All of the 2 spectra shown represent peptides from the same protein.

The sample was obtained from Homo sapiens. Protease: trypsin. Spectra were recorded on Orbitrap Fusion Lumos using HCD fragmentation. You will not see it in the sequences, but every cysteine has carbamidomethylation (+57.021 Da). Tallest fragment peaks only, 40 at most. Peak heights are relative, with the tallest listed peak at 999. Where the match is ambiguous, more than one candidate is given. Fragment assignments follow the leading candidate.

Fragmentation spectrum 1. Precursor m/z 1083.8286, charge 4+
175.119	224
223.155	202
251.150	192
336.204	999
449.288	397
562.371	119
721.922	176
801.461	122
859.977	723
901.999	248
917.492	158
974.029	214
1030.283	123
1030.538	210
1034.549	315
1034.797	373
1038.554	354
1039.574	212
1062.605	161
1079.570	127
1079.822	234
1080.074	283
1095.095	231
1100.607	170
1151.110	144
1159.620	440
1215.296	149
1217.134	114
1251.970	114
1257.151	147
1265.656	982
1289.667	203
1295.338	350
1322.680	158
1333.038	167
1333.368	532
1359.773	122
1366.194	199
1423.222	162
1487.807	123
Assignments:
y1 175.12
HI-CO internal 223.16
HI internal 251.15
b3 336.20
b4 449.29
b5 562.37
y12²⁺ 721.92
b14²⁺ 801.46
y14²⁺ 859.98
b16²⁺ 902.00
y15²⁺ 917.49
y16²⁺ 974.03
y17²⁺ 1038.55
b9 1062.61
precursor-NH3⁴⁺ 1079.57
precursor-NH3⁴⁺ isotope 1079.82
precursor-NH3⁴⁺ 2nd isotope 1080.07
y18²⁺ 1095.10
y9 1100.61
y19-NH3²⁺ 1151.11
y19²⁺ 1159.62
y20²⁺ 1217.13
y21-NH3²⁺ 1257.15
y21²⁺ 1265.66
y33³⁺ 1295.34
y22²⁺ 1322.68
y34³⁺ 1333.04
y34³⁺ isotope 1333.37
b12 1359.77
y23²⁺ 1366.19
y24²⁺ 1423.22
Peptide call: VVHIIQSREPSLKNSNPDEIEIDFETLKPSTLRELER (confidence 0.99)

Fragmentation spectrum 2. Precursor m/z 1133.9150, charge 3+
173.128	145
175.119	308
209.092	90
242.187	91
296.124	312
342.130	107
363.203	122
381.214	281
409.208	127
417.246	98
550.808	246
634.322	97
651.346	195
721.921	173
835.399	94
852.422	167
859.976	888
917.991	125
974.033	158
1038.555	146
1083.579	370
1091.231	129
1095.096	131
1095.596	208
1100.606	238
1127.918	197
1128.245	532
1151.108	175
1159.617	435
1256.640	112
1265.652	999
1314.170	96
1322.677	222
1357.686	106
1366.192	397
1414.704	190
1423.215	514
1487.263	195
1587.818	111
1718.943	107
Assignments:
y1 175.12
b2-H2O 209.09
LK internal 242.19
b3-H2O 296.12
PDE internal 342.13
b4-H2O 409.21
y3 417.25
y9²⁺ 550.81
b6-H2O 651.35
y12²⁺ 721.92
b8-H2O 852.42
y14²⁺ 859.98
y16²⁺ 974.03
y17²⁺ 1038.56
y9-NH3 1083.58
y18²⁺ 1095.10
y18²⁺ isotope 1095.60
y9 1100.61
precursor-H2O³⁺ 1127.92
precursor-NH3³⁺ 1128.25
y19-NH3²⁺ 1151.11
y19²⁺ 1159.62
y21-H2O²⁺ 1256.64
y21²⁺ 1265.65
y22-NH3²⁺ 1314.17
y22²⁺ 1322.68
y23-NH3²⁺ 1357.69
y23²⁺ 1366.19
y24-NH3²⁺ 1414.70
y24²⁺ 1423.22
y25²⁺ 1487.26
y14 1718.94
Peptide call: EPSLKNSNPDEIEIDFETLKPSTLRELER (confidence 0.99)

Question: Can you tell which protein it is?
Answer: Bromodomain-containing protein 4 (BRD4, O60885).

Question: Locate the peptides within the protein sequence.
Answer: VVHIIQSREPSLKNSNPDEIEIDFETLKPSTLRELER (633-669), EPSLKNSNPDEIEIDFETLKPSTLRELER (641-669).

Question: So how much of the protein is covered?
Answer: Of 1362 residues, they cover 37 (3%).